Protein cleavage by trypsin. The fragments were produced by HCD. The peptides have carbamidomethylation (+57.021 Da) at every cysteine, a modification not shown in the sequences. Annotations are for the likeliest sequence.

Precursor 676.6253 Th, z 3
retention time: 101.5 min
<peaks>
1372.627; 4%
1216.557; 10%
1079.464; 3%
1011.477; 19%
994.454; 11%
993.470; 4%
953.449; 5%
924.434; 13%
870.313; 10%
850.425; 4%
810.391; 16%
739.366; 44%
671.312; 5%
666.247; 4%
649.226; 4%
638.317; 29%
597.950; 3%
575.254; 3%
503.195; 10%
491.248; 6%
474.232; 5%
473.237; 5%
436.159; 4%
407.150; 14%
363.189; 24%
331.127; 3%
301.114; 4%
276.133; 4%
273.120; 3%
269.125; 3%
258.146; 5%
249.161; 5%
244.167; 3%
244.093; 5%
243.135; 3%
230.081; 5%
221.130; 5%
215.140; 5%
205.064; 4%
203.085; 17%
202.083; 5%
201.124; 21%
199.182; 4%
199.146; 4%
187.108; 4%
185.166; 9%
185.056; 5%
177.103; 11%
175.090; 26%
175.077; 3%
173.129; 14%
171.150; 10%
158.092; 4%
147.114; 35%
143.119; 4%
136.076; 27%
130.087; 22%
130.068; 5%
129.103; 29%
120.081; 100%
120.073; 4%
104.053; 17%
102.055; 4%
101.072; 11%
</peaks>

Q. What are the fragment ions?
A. y1 = 147.114, y3 = 363.189, y4 = 491.248, y5 = 638.317, y6 = 739.366, y9 = 1011.477, b2 = 203.085, b5 = 503.195, b8 = 870.313, y1-H2O = 129.103, y1-NH3 = 130.087, y2-H2O = 258.146, y2-NH3++ = 130.068, y4-H2O = 473.237, y9-H2O = 993.470, y9-NH3 = 994.454, b6-NH3 = 649.226, a2 = 175.090, int SN = 202.083, int M(ox)G = 205.064, int NE = 244.093, int SNA = 273.120, int FQ = 276.133, int GNE = 301.114, immonium Q = 101.072, immonium E = 102.055, immonium M = 104.053, immonium F = 120.081, immonium Y = 136.076

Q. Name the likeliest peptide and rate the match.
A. MAGNEYM(ox)GFSNATFQSEK [0.99]

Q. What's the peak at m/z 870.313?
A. The peak at m/z 870.313 belongs to b8, i.e. the first 8 residues (MAGNEYMG), charge 1+.